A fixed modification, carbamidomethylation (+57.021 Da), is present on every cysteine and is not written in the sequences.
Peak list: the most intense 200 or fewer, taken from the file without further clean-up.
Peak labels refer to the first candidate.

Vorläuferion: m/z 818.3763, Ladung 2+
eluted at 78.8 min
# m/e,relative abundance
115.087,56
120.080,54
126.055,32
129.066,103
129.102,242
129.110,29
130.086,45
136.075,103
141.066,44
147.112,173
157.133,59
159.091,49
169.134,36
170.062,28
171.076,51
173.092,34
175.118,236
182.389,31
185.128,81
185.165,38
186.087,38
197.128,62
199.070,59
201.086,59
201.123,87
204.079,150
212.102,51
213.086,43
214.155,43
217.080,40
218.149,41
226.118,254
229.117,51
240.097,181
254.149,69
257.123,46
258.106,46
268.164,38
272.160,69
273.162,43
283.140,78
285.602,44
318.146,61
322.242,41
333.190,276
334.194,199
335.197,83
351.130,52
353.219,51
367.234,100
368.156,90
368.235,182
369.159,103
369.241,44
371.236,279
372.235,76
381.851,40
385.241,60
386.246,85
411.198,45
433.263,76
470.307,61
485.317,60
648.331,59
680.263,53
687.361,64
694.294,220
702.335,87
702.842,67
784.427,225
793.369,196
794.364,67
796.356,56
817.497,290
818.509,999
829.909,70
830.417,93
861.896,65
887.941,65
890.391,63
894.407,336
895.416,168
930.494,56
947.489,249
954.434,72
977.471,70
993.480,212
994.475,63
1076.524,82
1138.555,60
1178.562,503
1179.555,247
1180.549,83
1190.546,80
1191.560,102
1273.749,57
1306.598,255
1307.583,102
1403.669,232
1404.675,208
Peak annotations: 136.075 = immonium Y | 175.118 = y1 | 199.070 = b2-H2O | 217.080 = b2 | 371.236 = y3 | 470.307 = y4 | 784.427 = y7 | 947.489 = y8 | 1076.524 = y9 | 1191.560 = y10 | 1306.598 = y11
Peptide matches:
* ESLDDEYGQEVPVR (secure)
Calculated monoisotopic mass: 1634.7424 Da | Mass error: -2.7 ppm | Matched intensity: 15% | Backbone bonds with an ion: 9 of 13 | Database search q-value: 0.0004 | Source protein: 5'-AMP-activated protein kinase subunit beta-1 (MEDL_69227, A0A8S3VSW5) | Taxon: Mytilus edulis | Measured neutral mass: 1634.738 Da | Order not fixed by the main ion series: E1-S2, G8-E10, P12-V13

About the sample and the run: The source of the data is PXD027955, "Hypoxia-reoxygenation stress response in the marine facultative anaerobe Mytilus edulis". Material from Mytilus edulis was analysed. Sample conditions: material: digestive gland mitochondria; extract: phosphoprotein enrichment; treatment: normoxic control. Peptides were produced with trypsin as the protease. The experiment used Q Exactive as its mass spectrometer.